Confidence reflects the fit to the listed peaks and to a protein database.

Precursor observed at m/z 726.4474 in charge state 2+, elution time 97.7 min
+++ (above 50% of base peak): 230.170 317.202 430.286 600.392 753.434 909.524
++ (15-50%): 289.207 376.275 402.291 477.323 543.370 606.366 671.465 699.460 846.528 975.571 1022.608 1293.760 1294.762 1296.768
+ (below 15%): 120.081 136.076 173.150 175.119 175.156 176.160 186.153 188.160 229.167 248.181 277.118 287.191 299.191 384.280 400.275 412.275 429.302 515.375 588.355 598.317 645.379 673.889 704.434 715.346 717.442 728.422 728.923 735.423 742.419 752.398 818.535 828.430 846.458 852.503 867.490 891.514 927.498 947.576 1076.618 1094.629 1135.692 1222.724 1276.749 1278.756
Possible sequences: {"[TMT6plex]-SIIGVFETK[TMT6plex]": "99%"}
Mods: a TMT 6/10/11-plex tag on the N-terminus and a TMT 6/10/11-plex tag on K9; Formula: C62[13C]8H116N12[15N]2O18; Monoisotopic mass: 1450.8801 Da; Bonds covered: 8 of 8; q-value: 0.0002; Precursor neutral mass: 1450.880 Da; Residues the ladder does not order: none
Peak identities: 120.081: imm F, 230.170: tag ion, 277.118: internal-FE, 289.207: a1, 317.202: b1, 376.275: y1, 402.291: a2, 412.275: b2-H2O, 430.286: b2, 477.323: y2, 515.375: a3, 543.370: b3, 588.355: y3-H2O, 600.392: b4, 606.366: y3, 671.465: a5, 699.460: b5, 717.442: precursor-H2O^2, 735.423: y4-H2O, 753.434: y4, 818.535: a6, 846.528: b6, 852.503: y5, 891.514: y6-H2O, 909.524: y6, 947.576: a7, 975.571: b7, 1022.608: y7, 1076.618: b8, 1135.692: y8

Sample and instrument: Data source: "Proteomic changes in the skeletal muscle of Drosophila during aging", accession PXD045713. Sample origin: Drosophila melanogaster. The sample: run type: fraction series; strain: w1118; material: thorax (skeletal muscle), male; mixed conditions: age 1 week and 8 weeks; fraction: 8. Digest: trypsin. The instrument was Orbitrap Fusion, and the fragmentation method was HCD.